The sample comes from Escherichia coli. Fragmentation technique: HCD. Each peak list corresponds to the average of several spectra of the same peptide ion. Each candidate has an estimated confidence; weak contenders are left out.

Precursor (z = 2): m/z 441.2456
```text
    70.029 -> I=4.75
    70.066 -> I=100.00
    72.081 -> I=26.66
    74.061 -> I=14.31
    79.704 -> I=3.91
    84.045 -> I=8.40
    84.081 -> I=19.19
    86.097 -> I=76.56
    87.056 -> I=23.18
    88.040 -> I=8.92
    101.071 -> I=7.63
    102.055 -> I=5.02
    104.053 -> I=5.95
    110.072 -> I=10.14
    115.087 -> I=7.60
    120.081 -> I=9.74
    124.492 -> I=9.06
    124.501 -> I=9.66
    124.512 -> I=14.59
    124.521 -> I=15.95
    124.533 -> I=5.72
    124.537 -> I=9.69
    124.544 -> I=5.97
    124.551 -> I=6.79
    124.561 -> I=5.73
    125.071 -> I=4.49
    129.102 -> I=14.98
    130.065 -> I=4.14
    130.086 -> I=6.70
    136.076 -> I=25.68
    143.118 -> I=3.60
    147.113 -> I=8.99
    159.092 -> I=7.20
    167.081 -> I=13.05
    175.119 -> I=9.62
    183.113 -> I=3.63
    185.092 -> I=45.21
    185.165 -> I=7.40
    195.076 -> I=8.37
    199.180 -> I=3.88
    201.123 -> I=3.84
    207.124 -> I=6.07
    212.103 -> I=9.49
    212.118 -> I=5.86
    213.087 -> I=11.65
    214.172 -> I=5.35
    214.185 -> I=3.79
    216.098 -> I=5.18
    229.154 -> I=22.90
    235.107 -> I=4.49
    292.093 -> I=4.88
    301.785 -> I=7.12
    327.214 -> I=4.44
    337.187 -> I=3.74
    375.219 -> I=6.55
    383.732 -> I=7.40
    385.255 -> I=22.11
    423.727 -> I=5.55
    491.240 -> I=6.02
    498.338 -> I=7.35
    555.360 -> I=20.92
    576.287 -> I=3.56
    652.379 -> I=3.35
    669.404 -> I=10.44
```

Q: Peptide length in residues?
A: Number of residues: 8.

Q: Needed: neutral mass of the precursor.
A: 880.477 Da, from (m/z − 1.00728) × 2.

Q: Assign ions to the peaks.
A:
| m/z | ion |
|---|---|
| 229.154 | y2+ |
| 385.255 | y3+ |
| 498.338 | y4+ |
| 555.360 | y5+ |
| 669.404 | y6+ |
| 383.732 | y7++ |
| 213.087 | b2+ |
| 652.379 | y6-NH3+ |
| 375.219 | y7-NH3++ |
| 195.076 | b2-H2O+ |
| 88.040 | a1+ |
| 185.092 | a2+ |
| 212.103 | PN internal |
| 327.214 | GIR internal |
| 70.066 | imm P |
| 86.097 | imm L/I |
| 87.056 | imm N |

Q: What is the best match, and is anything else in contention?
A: DPNGIRPL - confident, 99%

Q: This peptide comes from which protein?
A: Amidophosphoribosyltransferase (purF, P0AG16), residues 184 to 191.

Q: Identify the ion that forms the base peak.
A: The annotation at m/z 70.066 is imm P, which stands for the immonium ion of proline.

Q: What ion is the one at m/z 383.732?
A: m/z 383.732 = y7++; the last 7 residues (PNGIRPL), charge 2+.